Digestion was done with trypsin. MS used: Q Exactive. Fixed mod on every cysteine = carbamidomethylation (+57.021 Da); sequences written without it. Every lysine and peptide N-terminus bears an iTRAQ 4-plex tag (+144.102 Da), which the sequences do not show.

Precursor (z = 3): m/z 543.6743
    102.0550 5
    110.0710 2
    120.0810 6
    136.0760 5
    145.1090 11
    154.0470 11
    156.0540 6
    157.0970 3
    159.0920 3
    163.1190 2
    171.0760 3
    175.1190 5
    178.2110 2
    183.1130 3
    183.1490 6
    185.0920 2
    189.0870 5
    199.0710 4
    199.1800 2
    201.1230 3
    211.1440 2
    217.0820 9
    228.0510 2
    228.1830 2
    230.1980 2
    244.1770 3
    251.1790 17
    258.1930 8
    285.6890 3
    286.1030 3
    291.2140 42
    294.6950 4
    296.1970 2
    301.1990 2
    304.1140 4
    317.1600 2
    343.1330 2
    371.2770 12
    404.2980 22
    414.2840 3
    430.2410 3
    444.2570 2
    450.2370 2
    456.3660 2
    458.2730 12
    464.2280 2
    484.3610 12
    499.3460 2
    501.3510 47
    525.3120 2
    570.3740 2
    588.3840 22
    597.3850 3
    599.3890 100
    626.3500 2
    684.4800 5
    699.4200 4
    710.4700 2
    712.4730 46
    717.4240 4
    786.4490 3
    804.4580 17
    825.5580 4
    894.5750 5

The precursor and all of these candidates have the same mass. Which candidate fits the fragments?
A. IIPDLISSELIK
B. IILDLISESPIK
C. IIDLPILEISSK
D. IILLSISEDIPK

B. Matched b and y ions per candidate: 4 for A, 14 for B, 4 for C and 7 for D.

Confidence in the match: 99%
Annotated peaks: 102.0550 [E immonium], 145.1090 [intact tag], 157.0970 [int SP-CO], 183.1130 [int IS-H2O], 183.1490 [int PI-CO], 185.0920 [int SP], 189.0870 [int SE-CO], 199.0710 [int SE-H2O], 201.1230 [int IS], 211.1440 [int PI], 217.0820 [int SE], 230.1980 [a1], 251.1790 [y3 2+], 258.1930 [b1], 285.6890 [y4-H2O 2+], 286.1030 [int SES-H2O], 291.2140 [y1], 294.6950 [y4 2+], 304.1140 [int SES], 371.2770 [b2], 404.2980 [y2], 456.3660 [a3], 484.3610 [b3], 501.3510 [y3], 570.3740 [y4-H2O], 588.3840 [y4], 599.3890 [b4], 684.4800 [a5], 699.4200 [y5-H2O], 712.4730 [b5], 717.4240 [y5], 786.4490 [y6-H2O], 804.4580 [y6], 825.5580 [b6], 894.5750 [b7-H2O]